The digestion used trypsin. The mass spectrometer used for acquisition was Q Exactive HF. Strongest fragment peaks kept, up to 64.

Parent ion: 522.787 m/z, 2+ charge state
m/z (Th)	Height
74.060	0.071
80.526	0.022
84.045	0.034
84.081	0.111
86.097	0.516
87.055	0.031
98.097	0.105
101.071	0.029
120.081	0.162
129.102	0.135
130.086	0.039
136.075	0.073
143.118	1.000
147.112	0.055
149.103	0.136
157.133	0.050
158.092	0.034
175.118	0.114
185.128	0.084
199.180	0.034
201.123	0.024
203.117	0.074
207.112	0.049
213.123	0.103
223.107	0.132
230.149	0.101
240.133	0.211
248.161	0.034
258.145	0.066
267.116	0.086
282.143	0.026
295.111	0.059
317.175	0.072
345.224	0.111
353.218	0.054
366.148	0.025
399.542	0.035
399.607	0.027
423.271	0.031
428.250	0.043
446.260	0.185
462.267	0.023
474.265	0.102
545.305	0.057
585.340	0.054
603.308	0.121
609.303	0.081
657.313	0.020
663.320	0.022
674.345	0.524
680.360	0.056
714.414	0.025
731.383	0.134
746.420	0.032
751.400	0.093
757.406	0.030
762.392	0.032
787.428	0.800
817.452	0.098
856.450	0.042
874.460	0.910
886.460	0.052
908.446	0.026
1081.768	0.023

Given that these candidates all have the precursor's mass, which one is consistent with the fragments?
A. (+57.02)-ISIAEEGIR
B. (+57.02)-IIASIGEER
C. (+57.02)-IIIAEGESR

A - (+57.02)-ISIAEEGIR.

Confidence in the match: 0.85
Marked peaks:
a1: 143.118
y8: 874.460
y7: 787.428
y6: 674.345
imm(L/I): 86.097
b2-H2O: 240.133
y5: 603.308
y1: 175.118
y3: 345.224
y4: 474.265
a2: 230.149
internal-IA: 185.128
b2: 258.145
b3-H2O: 353.218
internal-IA-CO: 157.133
y8-H2O: 856.450
y1-NH3: 158.092
imm(E-H2O): 84.045
internal-SI: 201.123
y6-NH3: 657.313